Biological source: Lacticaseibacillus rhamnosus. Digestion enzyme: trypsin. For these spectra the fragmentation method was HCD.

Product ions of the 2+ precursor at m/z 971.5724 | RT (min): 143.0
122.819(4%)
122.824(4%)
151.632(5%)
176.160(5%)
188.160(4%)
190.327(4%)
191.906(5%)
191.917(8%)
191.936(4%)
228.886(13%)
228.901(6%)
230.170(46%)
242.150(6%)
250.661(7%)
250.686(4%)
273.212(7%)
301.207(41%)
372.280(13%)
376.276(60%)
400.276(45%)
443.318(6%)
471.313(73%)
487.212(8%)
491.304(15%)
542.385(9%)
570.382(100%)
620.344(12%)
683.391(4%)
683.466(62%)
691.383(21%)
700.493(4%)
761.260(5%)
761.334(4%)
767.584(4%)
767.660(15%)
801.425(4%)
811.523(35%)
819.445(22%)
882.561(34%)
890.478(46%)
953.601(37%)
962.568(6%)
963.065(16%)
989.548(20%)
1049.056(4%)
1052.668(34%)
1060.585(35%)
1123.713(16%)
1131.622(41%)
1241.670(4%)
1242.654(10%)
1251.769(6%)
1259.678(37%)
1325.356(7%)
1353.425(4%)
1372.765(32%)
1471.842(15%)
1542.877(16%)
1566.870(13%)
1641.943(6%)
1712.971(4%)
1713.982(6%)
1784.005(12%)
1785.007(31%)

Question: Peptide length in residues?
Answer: A total of 15 residues.

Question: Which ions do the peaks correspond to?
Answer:
y(1): 376.276
y(2): 491.304
y(3): 620.344
y(4): 691.383
y(5): 819.445
y(6): 890.478
y(7): 989.548
y(8): 1060.585
y(9): 1131.622
y(10): 1259.678
y(11): 1372.765
y(12): 1471.842
y(13): 1542.877
y(14): 1641.943
b(1): 301.207
b(2): 400.276
b(3): 471.313
b(4): 570.382
b(5): 683.466
b(6): 811.523
b(7): 882.561
b(8): 953.601
b(9): 1052.668
b(10): 1123.713
b(11): 1251.769
b(14): 1566.870
y(5)-H2O: 801.425
y(10)-H2O: 1241.670
y(10)-NH3: 1242.654
a(1): 273.212
a(2): 372.280
a(3): 443.318
a(4): 542.385
precursor-H2O 2+: 962.568
precursor-NH3 2+: 963.065
internal IQ: 242.150
whole tag: 230.170

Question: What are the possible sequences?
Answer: (+229.16)-AVAVIQAAVAQAEDK(+229.16) - near certain

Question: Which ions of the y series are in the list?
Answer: y1, y2, y3, y4, y5, y6, y7, y8, y9, y10, y11, y12, y13 and y14.

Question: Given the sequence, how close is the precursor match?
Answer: The computed m/z is 971.5723; the error is therefore +0.1 ppm.

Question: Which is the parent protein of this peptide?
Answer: Cell division protein FtsA (ftsA, A0A180A5R2), residues 53 to 67.

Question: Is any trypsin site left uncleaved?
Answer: No missed sites.